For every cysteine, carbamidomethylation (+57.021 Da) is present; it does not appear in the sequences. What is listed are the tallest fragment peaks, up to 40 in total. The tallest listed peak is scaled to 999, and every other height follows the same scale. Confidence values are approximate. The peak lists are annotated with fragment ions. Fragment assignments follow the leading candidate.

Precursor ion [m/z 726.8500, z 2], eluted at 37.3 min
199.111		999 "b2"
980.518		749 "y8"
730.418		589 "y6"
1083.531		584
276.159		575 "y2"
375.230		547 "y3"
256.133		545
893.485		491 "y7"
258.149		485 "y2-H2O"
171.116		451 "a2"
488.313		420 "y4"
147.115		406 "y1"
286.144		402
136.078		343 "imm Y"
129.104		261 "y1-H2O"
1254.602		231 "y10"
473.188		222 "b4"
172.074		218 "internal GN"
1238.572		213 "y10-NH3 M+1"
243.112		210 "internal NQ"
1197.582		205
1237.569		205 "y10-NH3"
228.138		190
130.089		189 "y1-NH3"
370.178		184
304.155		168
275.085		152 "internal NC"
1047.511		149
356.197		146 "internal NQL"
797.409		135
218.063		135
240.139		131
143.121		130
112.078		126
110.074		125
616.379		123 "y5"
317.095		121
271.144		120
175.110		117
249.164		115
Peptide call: (+42.01)-VGNCSYNQLVEK, secure, 99%
Molecular formula: C61H97N17O22S
Calculated mass: 1451.6715 Da
Mass error: +9.6 ppm
Share of listed intensity explained: 69%
Cleavages seen: 9 of 11
Source protein: Ubiquitin carboxyl-terminal hydrolase MINDY-2 (MINDY2, Q8NBR6)
Neutral mass: 1451.685 Da
Stretches of unproven order: V1-G2, N3-C4

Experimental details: The sample was taken from Homo sapiens. Dissociation method: HCD.